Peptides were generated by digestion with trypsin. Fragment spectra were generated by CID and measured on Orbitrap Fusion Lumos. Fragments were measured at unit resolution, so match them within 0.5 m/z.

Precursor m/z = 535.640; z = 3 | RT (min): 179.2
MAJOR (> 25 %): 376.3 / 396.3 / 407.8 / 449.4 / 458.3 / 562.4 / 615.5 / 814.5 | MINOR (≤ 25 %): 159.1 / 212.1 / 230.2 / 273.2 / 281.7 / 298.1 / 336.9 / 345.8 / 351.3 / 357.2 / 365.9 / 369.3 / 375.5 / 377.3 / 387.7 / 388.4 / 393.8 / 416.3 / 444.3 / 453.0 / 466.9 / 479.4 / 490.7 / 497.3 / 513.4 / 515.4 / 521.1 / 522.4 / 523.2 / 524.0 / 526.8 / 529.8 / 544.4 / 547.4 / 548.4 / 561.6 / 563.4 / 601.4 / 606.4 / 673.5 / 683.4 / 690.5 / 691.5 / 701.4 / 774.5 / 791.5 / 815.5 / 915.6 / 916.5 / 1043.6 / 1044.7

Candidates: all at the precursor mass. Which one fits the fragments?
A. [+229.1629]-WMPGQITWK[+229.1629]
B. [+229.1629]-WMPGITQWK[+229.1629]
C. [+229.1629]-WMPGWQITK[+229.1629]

B, which is [+229.1629]-WMPGITQWK[+229.1629]. Matches among the b and y ions: 10 for A, 15 for B and 6 for C.

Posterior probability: 99%
Peak labels: 159.1 imm W, 281.7 y2++, 345.8 y3++, 351.3 b4++, 376.3 y1, 377.3 y1 isotope, 396.3 y4++, 407.8 b5++, 416.3 b1, 449.4 b6-H2O++, 458.3 b6++, 513.4 b7-H2O++, 521.1 y7-H2O++, 522.4 b7++, 547.4 b2, 548.4 b2 isotope, 562.4 y2, 563.4 y2 isotope, 606.4 b8-H2O++, 615.5 b8++, 683.4 b4-H2O, 690.5 y3, 691.5 y3 isotope, 701.4 b4, 791.5 y4, 814.5 b5, 815.5 b5 isotope, 915.6 b6, 916.5 b6 isotope, 1043.6 b7, 1044.7 b7 isotope